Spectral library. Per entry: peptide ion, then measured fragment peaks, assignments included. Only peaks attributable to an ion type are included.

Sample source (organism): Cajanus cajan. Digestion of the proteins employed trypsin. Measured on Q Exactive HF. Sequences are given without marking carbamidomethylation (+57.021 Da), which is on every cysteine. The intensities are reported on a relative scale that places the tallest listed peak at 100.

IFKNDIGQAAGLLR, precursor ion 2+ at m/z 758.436
- 175.119: 24 = y1
- 233.165: 17 = a2
- 276.170: 21 = internal FK
- 288.202: 6 = y2
- 458.309: 5 = y4
- 529.345: 9 = y5
- 600.384: 18 = y6
- 618.327: 5 = b5
- 628.360: 27 = y12++
- 701.899: 5 = y13++
- 728.440: 6 = y7
- 785.462: 100 = y8
- 898.549: 62 = y9
- 1013.576: 55 = y10
- 1110.585: 17 = y11-NH3
- 1127.616: 100 = y11
- 1255.714: 22 = y12
Confidence in the match: high, 99%